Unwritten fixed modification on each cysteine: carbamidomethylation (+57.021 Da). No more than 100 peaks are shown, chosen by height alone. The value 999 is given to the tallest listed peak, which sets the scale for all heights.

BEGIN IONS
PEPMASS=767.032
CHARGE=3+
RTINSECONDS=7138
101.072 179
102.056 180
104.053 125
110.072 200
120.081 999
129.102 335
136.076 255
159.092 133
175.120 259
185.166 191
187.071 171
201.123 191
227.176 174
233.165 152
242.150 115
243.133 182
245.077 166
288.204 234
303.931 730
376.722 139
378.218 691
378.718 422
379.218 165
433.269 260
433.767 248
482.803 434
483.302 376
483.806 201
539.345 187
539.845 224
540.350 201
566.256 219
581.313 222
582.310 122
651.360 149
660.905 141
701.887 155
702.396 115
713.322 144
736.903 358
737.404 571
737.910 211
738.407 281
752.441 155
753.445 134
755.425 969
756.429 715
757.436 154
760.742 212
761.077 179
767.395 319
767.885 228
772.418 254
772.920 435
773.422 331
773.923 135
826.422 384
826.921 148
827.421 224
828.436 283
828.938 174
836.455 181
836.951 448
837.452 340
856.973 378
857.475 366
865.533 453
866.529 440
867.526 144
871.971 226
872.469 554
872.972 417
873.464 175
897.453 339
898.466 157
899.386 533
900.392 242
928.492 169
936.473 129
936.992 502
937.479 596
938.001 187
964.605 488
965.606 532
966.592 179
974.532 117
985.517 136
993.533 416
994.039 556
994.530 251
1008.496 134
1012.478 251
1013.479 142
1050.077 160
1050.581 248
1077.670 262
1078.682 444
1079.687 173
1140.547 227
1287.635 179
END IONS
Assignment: HAEDIFGELFNEANNFYIR, high, 99%
Mods: none
Chemical formula: C105H147N27O32
From protein: Actin-binding protein WASF3 (Wasf3, Q8VHI6)
Residues: 47-65
Precursor neutral mass: 2298.074 Da
Order taken from the database: H1-I5, G7-E8, N11-E12, N14-Y17
Assigned peaks: 120.08 imm. F; 899.39 b8; 826.42 y6; 897.45 y7; 175.12 y1; 136.08 imm. Y; 1012.48 b9; 900.39 b8 13C; 288.20 y2; 1140.55 y9; 827.42 y6 13C; 581.31 y4-NH3; 566.26 b5; 110.07 imm. H; 102.06 imm. E; 1287.64 y10; 713.32 b6; 1013.48 b9 13C; 1008.50 y8-H2O

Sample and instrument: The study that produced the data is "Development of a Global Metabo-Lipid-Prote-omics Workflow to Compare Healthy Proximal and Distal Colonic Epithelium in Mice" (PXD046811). Taxonomy: Mus musculus. Sample conditions: genotype: wild type; health: healthy. The protein sample was treated with trypsin for digestion. Instrument: Q Exactive HF-X (fragmentation by HCD).